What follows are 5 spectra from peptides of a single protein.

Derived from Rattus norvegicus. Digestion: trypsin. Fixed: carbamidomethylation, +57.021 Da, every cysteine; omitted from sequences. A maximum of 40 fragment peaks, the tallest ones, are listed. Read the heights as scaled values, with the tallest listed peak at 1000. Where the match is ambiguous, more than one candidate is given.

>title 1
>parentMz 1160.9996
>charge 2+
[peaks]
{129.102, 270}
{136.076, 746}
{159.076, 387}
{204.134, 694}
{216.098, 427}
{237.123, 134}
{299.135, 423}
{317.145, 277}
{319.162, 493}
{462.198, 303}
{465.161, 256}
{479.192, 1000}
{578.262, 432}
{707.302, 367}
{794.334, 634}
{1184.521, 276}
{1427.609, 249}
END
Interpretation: TGGTYGEDLGADYNLSQ[Deamidated]VCDGK - 98%
Peak assignments:
204.134 y2
319.162 y3
479.192 y4
578.262 y5
707.302 y6
794.334 y7
1184.521 y10
1427.609 y13
159.076 b2
216.098 b3
317.145 b4
129.102 y1-H2O
299.135 b4-H2O
462.198 b5-H2O
465.161 internal YGED
136.076 imm Y

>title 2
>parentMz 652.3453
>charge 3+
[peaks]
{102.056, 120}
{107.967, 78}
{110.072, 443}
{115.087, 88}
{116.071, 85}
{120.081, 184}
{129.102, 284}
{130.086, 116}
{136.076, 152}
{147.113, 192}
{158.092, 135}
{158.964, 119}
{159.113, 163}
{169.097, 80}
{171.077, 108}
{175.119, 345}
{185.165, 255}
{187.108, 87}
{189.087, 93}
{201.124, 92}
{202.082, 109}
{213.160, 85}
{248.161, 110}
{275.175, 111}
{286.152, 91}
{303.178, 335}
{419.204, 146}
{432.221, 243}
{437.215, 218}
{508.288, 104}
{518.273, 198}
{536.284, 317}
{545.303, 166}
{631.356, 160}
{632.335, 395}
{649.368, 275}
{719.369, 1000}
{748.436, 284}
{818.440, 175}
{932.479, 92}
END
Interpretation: Q[Deamidated]GIHVLVSTSNVSSLEGAR - 98%
Peak assignments:
175.119 y1
303.178 y3
432.221 y4
545.303 y5
632.335 y6
719.369 y7
818.440 y8
932.479 y9
437.215 b4
536.284 b5
649.368 b6
748.436 b7
158.092 y1-NH3
286.152 y3-NH3
419.204 b4-H2O
518.273 b5-H2O
631.356 b6-H2O
102.056 a1
508.288 a5
159.113 internal VS-CO
169.097 internal VS-H2O
171.077 internal ST-H2O
185.165 internal VL-CO
187.108 internal VS
189.087 internal ST
201.124 internal SL
202.082 internal SN
213.160 internal VL
110.072 imm H

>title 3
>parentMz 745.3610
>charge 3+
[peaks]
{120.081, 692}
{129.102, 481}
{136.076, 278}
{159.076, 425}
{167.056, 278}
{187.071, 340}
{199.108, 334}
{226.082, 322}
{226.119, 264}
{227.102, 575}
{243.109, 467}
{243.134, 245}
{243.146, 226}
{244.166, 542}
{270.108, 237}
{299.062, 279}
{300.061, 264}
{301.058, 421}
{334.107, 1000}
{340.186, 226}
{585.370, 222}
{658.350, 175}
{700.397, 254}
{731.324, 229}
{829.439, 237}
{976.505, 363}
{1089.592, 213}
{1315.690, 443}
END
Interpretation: DAM[Oxidation]LENQTPELFQ[Deamidated]DVNKPK - 99%
Peak assignments:
244.166 y2
585.370 y5
700.397 y6
829.439 y7
976.505 y8
1089.592 y9
1315.690 y11
658.350 y11++
187.071 b2
334.107 b3
129.102 y1-H2O
270.108 b3-CH4SO
159.076 a2
199.108 internal TP
227.102 internal PE
243.109 internal NQ
243.134 internal LE
243.146 internal NK
340.186 internal PEL
731.324 internal PELFQ[Deamidated]D
120.081 imm F

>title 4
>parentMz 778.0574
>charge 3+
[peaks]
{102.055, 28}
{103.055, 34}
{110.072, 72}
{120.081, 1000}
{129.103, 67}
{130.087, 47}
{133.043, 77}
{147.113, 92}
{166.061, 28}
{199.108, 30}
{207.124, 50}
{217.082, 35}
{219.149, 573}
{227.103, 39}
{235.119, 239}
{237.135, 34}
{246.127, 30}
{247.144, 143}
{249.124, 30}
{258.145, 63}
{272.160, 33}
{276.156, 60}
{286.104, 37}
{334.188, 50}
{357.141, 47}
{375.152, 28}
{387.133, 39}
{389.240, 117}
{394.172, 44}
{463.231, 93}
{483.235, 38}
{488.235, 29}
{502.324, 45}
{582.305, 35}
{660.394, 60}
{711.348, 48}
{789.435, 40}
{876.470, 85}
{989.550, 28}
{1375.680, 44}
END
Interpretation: FVFTPHVEPECLSESAILQ[Deamidated]K - 99%
Peak assignments:
147.113 y1
276.156 y2
389.240 y3
502.324 y4
660.394 y6
789.435 y7
876.470 y8
989.550 y9
1375.680 y12
247.144 b2
129.103 y1-H2O
130.087 y1-NH3
258.145 y2-H2O
219.149 a2
199.108 internal TP
207.124 internal PH-CO
217.082 internal SE
227.103 internal EP
235.119 internal PH
237.135 internal HV
249.124 internal FT
272.160 internal SAI
334.188 internal PHV
375.152 internal SESA
387.133 internal PEC
463.231 internal PHVE
483.235 internal FTPH
102.055 imm E
110.072 imm H
120.081 imm F
133.043 imm C(cam)

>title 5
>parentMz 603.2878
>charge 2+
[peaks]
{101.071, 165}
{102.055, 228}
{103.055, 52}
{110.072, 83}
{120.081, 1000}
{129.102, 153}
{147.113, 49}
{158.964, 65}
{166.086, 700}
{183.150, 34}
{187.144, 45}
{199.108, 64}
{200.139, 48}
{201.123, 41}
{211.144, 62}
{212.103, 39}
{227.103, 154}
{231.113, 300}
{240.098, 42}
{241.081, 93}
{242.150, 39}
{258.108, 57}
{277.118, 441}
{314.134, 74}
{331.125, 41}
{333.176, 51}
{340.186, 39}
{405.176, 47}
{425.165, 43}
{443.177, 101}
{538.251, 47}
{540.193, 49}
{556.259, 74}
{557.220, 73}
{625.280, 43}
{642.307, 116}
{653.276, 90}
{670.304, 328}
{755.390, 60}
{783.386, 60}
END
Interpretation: LPESENLQEF - 99%
Peak assignments:
166.086 y1
211.144 b2
340.186 b3
556.259 b5
670.304 b6
783.386 b7
277.118 y2-H2O
405.176 y3-H2O
538.251 b5-H2O
653.276 b6-NH3
183.150 a2
642.307 a6
755.390 a7
199.108 internal PE-CO
227.103 internal PE
240.098 internal QE-H2O
242.150 internal LQ
258.108 internal QE
314.134 internal PES
331.125 internal SEN
443.177 internal PESE
557.220 internal PESEN
101.071 imm Q
102.055 imm E
120.081 imm F

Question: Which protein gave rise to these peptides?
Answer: Fatty acid synthase (Fasn, P12785).